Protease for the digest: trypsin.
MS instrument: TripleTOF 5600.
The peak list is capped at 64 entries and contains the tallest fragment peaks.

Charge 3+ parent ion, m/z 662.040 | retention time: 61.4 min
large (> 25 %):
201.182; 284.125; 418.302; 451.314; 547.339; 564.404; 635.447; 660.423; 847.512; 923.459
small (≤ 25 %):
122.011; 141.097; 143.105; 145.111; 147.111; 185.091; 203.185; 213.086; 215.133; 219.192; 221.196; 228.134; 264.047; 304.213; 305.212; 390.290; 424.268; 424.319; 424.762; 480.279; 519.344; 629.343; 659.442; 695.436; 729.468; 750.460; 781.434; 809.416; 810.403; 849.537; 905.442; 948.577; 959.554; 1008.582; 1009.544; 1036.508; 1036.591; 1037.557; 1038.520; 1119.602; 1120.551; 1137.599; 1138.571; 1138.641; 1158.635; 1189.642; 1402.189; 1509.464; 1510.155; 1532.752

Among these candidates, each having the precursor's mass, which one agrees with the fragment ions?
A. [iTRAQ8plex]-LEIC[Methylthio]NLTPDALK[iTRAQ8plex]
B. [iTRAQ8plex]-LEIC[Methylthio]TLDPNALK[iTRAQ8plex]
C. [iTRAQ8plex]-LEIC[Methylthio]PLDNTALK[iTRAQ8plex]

[iTRAQ8plex]-LEIC[Methylthio]NLTPDALK[iTRAQ8plex] (A).

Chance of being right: 99%
Peak labels:
mz,ion
185.091,PD-28 internal
213.086,PD internal
228.134,NL internal
264.047,C[Methylthio]N internal
284.125,PDA internal
305.212,whole tag
418.302,b(1)
424.268,y(5)^2
451.314,y(1)
519.344,a(2)
547.339,b(2)
564.404,y(2)
635.447,y(3)
660.423,b(3)
750.460,y(4)
809.416,b(4)
847.512,y(5)
905.442,b(5)-18
923.459,b(5)
948.577,y(6)
1119.602,b(7)-18
1120.551,b(7)-17
1137.599,b(7)